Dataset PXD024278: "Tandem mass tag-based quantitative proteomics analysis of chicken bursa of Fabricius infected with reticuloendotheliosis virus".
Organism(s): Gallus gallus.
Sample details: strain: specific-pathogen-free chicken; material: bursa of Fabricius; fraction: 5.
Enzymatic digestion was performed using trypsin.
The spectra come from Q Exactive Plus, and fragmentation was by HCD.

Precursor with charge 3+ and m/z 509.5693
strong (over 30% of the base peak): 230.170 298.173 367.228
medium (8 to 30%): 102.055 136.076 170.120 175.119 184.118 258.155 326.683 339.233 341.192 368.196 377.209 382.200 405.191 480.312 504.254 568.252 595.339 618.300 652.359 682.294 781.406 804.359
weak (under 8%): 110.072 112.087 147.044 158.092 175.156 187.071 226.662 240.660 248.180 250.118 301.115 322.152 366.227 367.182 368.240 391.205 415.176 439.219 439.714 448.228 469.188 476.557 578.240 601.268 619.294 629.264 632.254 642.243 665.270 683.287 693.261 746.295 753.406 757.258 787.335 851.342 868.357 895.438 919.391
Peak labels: 175.12 y1 +R, 322.15 y2 +M[Oxidation], 469.19 y3 +M[Oxidation], 632.25 y4 +Y, 746.30 y5 +N, 367.23 b1 +[TMT6plex]-H, 184.12 b1(2+), 480.31 b2 +L, 240.66 b2(2+), 595.34 b3 +D, 298.17 b3(2+), 652.36 b4 +G, 326.68 b4(2+), 781.41 b5 +E, 391.21 b5(2+), 895.44 b6 +N, 448.23 b6(2+), 158.09 y1-NH3, 258.16 y2-CH4SO, 405.19 y3-CH4SO, 568.25 y4-CH4SO, 682.29 y5-CH4SO, 868.36 y7-CH4SO, 382.20 b5-H2O(2+), 439.22 b6-H2O(2+), 439.71 b6-NH3(2+), 339.23 a1, 753.41 a5, 187.07 GE internal, 301.12 GEN internal, 102.06 E immonium, 110.07 H immonium, 112.09 R-NH3 immonium, 136.08 Y immonium, 230.17 intact tag
Likeliest peptide: [TMT6plex]-HLDGENYM[Oxidation]M[Oxidation]R
Probability: 99%
Alternative assignments: nothing close
PTMs: a TMT 6/10/11-plex tag on the N-terminus, oxidation on M8 and oxidation on M9
Calculated mass: 1525.6856 Da
Precursor error: +0.3 ppm
Backbone bonds with an ion: 9 of 9
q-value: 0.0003
Observed mass: 1525.686 Da
Residues the ladder does not order: none